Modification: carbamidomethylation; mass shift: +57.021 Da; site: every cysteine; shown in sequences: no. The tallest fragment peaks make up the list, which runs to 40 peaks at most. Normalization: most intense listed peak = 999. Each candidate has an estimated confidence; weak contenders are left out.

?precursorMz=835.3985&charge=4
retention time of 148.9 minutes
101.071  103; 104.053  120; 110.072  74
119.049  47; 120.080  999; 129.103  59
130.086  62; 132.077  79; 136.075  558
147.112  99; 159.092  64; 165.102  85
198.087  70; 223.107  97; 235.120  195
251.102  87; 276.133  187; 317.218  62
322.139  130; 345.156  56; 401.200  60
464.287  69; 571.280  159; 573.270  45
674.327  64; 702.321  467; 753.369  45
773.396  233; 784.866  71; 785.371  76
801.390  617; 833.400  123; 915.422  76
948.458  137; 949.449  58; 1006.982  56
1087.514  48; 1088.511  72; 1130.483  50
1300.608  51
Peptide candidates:
1. DRDIAMVFQSYALYPHMNVYQNM(+15.99)AFGLK [85%]
2. DRDIAMVFQSYALYPHM(+15.99)NVYQNMAFGLK [5%]
Too few site-determining ions to place the modification firmly.
PTMs: oxidation on M23
Theoretical neutral mass: 3337.5722 Da
Precursor error: -2.2 ppm
Explained intensity: 89%
Cleavages seen: 12 of 27
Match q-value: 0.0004
Neutral mass: 3337.565 Da
Matched peaks for the first candidate:
101.071: imm. Q
104.053: imm. M
110.072: imm. H
120.080: imm. F
129.103: y1-18
130.086: y1-17
136.075: imm. Y
147.112: y1
223.107: int SY-28
235.120: int PH
251.102: int SY
276.133: int FQ
317.218: y3
322.139: int SYA
345.156: int MNV
401.200: b7(2+)
464.287: y4
571.280: b5
573.270: b10-18(2+)
674.327: a6
702.321: b6
773.396: a7
784.866: y13(2+)
785.371: y13(2+) iso1
801.390: b7
833.400: y14(2+)
948.458: b8
1006.982: y17(2+)
1087.514: y9
1088.511: y18(2+)

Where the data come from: The peptides result from digestion with trypsin. Setup: Q Exactive, HCD.